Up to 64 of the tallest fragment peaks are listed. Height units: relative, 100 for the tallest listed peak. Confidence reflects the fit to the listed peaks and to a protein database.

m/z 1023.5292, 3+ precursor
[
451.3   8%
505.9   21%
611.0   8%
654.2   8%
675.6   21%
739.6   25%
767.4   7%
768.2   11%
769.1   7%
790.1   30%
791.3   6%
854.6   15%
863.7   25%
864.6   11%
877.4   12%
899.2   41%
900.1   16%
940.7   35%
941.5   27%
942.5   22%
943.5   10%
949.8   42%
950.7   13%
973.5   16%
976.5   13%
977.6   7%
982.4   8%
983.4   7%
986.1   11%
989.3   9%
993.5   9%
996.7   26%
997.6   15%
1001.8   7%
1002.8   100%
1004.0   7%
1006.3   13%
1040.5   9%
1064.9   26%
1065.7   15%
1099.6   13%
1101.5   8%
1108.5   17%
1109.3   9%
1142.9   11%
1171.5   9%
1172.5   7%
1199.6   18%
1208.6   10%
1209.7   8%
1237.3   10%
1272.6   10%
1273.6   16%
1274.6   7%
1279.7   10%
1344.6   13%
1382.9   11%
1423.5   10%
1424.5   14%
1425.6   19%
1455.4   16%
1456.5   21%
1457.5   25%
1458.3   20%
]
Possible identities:
1. (+304.21)-GSEK(+304.21)PLEQTFATMVSSLGSGM(+15.99)MR (uncertain, 50%)
2. (+304.21)-GSEK(+304.21)PLEQTFATMVSSLGSGMM(+15.99)R (uncertain, 45%)
The peaks do not settle the modification site.
Protein match: Phosphatidylinositol-3-phosphatase SAC1 (SACM1L, Q9NTJ5)
Residues: 312-334
Peak identities under the best match: 949.8: b12 2+, 899.2: b11 2+, 940.7: b12-H2O 2+, 790.1: b9 2+, 1064.9: b14 2+, 863.7: b10 2+, 739.6: b8 2+, 505.9: b4 2+, 675.6: b7 2+, 1108.5: b15 2+, 1142.9: b16-H2O 2+, 1272.6: y12, 1208.6: b17 2+, 1171.5: y11, 1040.5: y10, 611.0: b6 2+, 654.2: y6, 767.4: y7, 1172.5: y11 13C

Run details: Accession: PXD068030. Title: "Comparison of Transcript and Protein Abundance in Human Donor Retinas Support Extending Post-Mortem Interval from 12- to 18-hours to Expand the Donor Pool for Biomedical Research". The sample was taken from Homo sapiens. Enzyme: trypsin. MS/MS on Orbitrap Eclipse, fragmentation by CID. Fragments were measured at unit resolution, so match them within 0.5 m/z.